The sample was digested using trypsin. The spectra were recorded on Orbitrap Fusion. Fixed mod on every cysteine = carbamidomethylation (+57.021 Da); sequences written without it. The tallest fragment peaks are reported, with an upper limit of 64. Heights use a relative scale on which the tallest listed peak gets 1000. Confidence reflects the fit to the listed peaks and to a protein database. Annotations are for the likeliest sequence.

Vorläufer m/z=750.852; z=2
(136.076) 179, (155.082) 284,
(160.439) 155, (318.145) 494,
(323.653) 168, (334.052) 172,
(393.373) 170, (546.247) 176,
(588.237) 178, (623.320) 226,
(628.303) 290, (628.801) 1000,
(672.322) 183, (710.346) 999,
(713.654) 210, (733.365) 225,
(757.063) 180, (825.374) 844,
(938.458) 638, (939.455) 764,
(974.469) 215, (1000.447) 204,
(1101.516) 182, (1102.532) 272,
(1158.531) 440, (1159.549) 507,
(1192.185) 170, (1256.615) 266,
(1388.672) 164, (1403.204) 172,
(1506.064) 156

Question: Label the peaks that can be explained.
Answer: 623.32 is y5, 710.35 is y6 +S, 825.37 is y7 +D, 938.46 is y8 +I, 1101.52 is y9 +Y, 1158.53 is y10 +G, 628.30 is y11++ +P, 318.15 is PGY internal, 136.08 is Y immonium

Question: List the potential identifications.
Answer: ASSPGYIDSPTYSR
Posterior probability: 99%
Could also be: none

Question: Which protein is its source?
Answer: Actin-binding LIM protein 3 (Ablim3, Q69ZX8), residues 371 to 384.